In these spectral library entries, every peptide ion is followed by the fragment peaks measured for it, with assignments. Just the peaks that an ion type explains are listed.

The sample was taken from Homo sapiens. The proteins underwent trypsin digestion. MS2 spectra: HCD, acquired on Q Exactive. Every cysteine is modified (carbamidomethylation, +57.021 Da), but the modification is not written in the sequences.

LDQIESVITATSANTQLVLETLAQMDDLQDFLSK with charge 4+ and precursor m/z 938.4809
"1410.660","34"[y12] "1339.623","25"[y11] "1322.600","20"[y11-17] "1211.562","59"[y10] "1080.522","89"[y9] "1052.562","15"[b10-18]
"981.523","18"[b9-18] "965.496","35"[y8] "898.490","34"[b8] "881.480","17"[b8-18 iso1] "880.477","16"[b8-18] "850.466","25"[y7]
"785.406","51"[b7] "767.394","46"[b7-18] "737.384","42"[y6] "609.325","56"[y5] "599.304","33"[b5] "494.302","33"[y4]
"486.219","18"[internal DQIE] "470.262","32"[b4] "442.267","19"[a4] "357.177","90"[b3] "347.229","60"[y3] "244.093","20"[internal DQ]
"243.134","23"[internal IE] "234.145","100"[y2] "229.119","25"[b2] "215.139","17"[internal IT] "200.103","28"[internal AQ] "197.129","18"[internal IT-18]
"147.113","32"[y1] "130.087","17"[y1-17] "129.103","23"[y1-18] "101.072","39"[Imm-Q]
Probability: 0.99